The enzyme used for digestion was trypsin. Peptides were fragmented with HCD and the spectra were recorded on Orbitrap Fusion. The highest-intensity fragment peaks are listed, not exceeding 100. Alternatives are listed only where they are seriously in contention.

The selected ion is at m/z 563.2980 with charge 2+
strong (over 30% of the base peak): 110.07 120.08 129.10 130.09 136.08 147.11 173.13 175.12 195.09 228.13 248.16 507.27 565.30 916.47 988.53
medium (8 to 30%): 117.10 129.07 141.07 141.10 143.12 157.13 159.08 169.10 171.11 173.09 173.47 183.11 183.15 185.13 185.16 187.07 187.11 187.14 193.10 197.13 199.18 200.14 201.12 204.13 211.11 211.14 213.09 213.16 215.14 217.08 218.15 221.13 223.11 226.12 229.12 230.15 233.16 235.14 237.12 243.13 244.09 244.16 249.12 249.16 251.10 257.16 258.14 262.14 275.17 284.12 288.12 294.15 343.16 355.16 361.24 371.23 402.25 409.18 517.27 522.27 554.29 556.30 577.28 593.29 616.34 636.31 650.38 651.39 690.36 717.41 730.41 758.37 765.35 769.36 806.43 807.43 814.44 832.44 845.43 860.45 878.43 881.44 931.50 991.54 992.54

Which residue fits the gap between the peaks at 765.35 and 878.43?
That is a gap of 113.08, so it matches leucine or isoleucine (L/I) (residue mass 113.08).

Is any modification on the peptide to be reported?
Modifications to report: none.

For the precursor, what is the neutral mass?
Using (m/z − 1.00728) × 2, the mass is 1124.581 Da.

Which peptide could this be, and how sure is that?
HGVDLNELTK (99%)

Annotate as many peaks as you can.
147.11 -> y1, 248.16 -> y2, 361.24 -> y3, 717.41 -> y6, 832.44 -> y7, 931.50 -> y8, 988.53 -> y9, 195.09 -> b2, 294.15 -> b3, 409.18 -> b4, 522.27 -> b5, 636.31 -> b6, 765.35 -> b7, 878.43 -> b8, 129.10 -> y1-18, 130.09 -> y1-17, 230.15 -> y2-18, 554.29 -> p-18(2+), 343.16 -> int DLN, 110.07 -> imm(H)

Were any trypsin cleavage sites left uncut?
Count: 0.

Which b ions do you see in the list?
b2, b3, b4, b5, b6, b7 and b8.